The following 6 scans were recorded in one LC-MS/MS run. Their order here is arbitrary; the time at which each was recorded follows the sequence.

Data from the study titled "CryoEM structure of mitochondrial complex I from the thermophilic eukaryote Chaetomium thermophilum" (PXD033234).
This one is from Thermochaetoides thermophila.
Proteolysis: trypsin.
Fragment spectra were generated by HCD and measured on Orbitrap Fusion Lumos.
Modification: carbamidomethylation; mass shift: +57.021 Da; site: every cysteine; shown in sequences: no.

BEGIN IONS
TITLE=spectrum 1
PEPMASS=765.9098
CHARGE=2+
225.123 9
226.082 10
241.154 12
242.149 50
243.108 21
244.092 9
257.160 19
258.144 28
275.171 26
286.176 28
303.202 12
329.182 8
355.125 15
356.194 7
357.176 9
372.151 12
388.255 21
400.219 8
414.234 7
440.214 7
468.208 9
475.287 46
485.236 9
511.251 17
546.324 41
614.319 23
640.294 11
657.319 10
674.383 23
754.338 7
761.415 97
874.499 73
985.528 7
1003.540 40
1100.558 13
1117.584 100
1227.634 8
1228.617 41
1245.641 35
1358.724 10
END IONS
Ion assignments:
ion	m/z
y2 +QK	275.171
y3 +I	388.255
y4 +S	475.287
y5 +A	546.324
y6 +Q	674.383
y7 +S	761.415
y8 +L	874.499
y9 +E	1003.540
y10 +N	1117.584
y11 +Q	1245.641
y12 +I	1358.724
b3 +TAI	286.176
b4 +Q	414.234
b6 +NE	657.319
y2-H2O	257.160
y2-NH3	258.144
y9-H2O	985.528
y10-NH3	1100.558
y11-H2O	1227.634
y11-NH3	1228.617
y11-H2O 2+	614.319
b5-NH3	511.251
b6-NH3	640.294
internal NE-H2O	226.082
internal IQ	242.149
internal QN	243.108
internal NE	244.092
internal LSQ	329.182
internal IQN	356.194
internal NEL	357.176
internal QNE	372.151
internal LSQA	400.219
internal IQNE	485.236
Best match: TAIQNELSQASIQK
Probability correct: 0.99
Also possible: nothing close
RT: 33.2 min

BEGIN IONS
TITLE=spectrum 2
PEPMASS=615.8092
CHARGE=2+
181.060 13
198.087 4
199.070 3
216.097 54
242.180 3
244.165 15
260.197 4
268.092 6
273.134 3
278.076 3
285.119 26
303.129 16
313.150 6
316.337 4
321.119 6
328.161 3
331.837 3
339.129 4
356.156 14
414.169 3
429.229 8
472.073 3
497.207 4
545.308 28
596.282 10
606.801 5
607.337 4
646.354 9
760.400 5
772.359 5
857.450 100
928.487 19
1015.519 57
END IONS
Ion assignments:
ion	m/z
y2 +PK	244.165
y5 +PGF	545.308
y6 +T	646.354
y7 +N	760.400
y8 +P	857.450
y8 2+	429.229
y9 +A	928.487
y10 +S	1015.519
b2 +SQ	216.097
b3 +S	303.129
b2-H2O	198.087
b2-NH3	199.070
b3-H2O	285.119
b4-H2O	356.156
prec-H2O 2+	606.801
internal PNT	313.150
Best match: SQSAPNTPGFPK
Probability correct: 0.99
Also possible: nothing close
RT: 28.6 min

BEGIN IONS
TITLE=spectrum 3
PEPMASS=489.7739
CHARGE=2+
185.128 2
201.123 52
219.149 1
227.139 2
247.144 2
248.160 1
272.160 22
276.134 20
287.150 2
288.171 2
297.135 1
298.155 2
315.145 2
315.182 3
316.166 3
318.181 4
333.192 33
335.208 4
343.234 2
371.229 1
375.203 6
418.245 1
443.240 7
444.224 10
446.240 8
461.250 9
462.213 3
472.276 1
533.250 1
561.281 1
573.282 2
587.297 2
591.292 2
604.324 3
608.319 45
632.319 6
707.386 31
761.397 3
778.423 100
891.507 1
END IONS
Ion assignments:
ion	m/z
y2 +WK	333.192
y3 +Q	461.250
y4 +F	608.319
y5 +V	707.386
y6 +A	778.423
y7 +L	891.507
b2 +SL	201.123
b3 +A	272.160
b4 +V	371.229
y2-H2O	315.182
y2-NH3	316.166
y3-H2O	443.240
y3-NH3	444.224
y4-NH3	591.292
y6-NH3	761.397
a4	343.234
internal LA	185.128
internal VF-CO	219.149
internal VF	247.144
internal FQ	276.134
internal QW-CO	287.150
internal QW	315.145
internal AVF	318.181
internal VFQ	375.203
internal AVFQ	446.240
internal FQW	462.213
internal VFQW	561.281
Best match: SLAVFQWK
Probability correct: 0.99
Also possible: nothing close
RT: 42.3 min

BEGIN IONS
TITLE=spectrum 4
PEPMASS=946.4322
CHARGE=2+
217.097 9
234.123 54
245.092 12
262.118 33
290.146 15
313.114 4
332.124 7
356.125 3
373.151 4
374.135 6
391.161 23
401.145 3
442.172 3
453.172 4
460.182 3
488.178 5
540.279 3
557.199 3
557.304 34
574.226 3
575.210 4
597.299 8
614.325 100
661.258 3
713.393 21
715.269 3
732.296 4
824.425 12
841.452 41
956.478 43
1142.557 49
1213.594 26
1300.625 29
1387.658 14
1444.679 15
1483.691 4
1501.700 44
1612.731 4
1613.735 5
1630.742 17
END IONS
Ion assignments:
ion	m/z
y2 +DR	290.146
y5 +PGI	557.304
y6 +G	614.325
y7 +V	713.393
y8 +Q	841.452
y9 +D	956.478
y10 +W	1142.557
y11 +A	1213.594
y12 +S	1300.625
y13 +S	1387.658
y14 +G	1444.679
y15 +G	1501.700
y16 +E	1630.742
b2 +NF	262.118
b3 +E	391.161
y5-NH3	540.279
y6-NH3	597.299
y8-NH3	824.425
y15-H2O	1483.691
y16-H2O	1612.731
b2-NH3	245.092
b3-H2O	373.151
b3-NH3	374.135
b5-NH3	488.178
b6-H2O	574.226
b6-NH3	575.210
b7-H2O	661.258
b8-H2O	732.296
a2	234.123
internal SAWD	460.182
y16-H2O isotope	1613.735
Best match: NFEGGSSAWDQVGPGIDR
Probability correct: 0.99
Also possible: nothing close
RT: 38.8 min

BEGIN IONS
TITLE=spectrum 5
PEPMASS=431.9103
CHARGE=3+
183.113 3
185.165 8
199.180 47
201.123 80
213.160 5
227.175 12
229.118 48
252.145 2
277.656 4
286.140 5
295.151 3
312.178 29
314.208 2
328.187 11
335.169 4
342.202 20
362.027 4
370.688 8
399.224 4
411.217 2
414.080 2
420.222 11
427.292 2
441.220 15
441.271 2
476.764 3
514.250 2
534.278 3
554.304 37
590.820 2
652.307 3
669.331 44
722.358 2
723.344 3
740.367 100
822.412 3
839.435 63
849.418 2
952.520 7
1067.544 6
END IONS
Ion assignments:
ion	m/z
y2 +HR	312.178
y3 +E	441.220
y4 +L	554.304
y4 2+	277.656
y5 +D	669.331
y5 2+	335.169
y6 +A	740.367
y6 2+	370.688
y7 +V	839.435
y7 2+	420.222
y8 +I	952.520
y8 2+	476.764
y9 +D	1067.544
y9 2+	534.278
y10 2+ +L	590.820
b2 +IL	227.175
b3 +D	342.202
y2-NH3	295.151
y5-NH3	652.307
y6-H2O	722.358
y6-NH3	723.344
y7-NH3	822.412
y7-H2O 2+	411.217
a2	199.180
a3	314.208
internal IV-CO	185.165
internal LD-CO	201.123
internal IV	213.160
internal LD	229.118
internal VAD	286.140
internal DIV	328.187
internal DIVA	399.224
internal LDIV	441.271
Best match: ILDIVADLEHR
Probability correct: 0.99
Also possible: nothing close
RT: 43.1 min

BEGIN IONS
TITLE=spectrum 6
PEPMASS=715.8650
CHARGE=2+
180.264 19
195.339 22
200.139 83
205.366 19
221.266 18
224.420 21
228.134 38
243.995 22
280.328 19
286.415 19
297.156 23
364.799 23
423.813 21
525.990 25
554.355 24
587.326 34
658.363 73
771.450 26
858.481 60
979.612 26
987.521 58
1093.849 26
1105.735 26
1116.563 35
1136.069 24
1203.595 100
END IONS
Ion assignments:
ion	m/z
y5	587.326
y6 +A	658.363
y7 +L	771.450
y8 +S	858.481
y9 +E	987.521
y10 +E	1116.563
y11 +S	1203.595
b2 +NL	228.134
b3-H2O	297.156
a2	200.139
Best match: NLSEESLAANVQR
Probability correct: 0.99
Also possible: nothing close
RT: 32.1 min